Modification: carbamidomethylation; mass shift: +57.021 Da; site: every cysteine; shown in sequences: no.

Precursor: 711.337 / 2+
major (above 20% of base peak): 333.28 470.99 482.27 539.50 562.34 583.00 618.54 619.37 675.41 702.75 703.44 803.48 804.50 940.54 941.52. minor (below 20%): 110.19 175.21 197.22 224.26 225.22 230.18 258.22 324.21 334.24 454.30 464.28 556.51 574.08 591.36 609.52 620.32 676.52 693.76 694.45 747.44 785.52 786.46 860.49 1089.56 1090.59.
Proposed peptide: WASHHQINDASR
Posterior probability: 60%
Alternatives: none found
Observed mass: 1420.659 Da
Assigned peaks: no ion series assigned

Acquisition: Sample details: run type: standard. Fragmented using HCD. Origin: chemical peptide synthesis.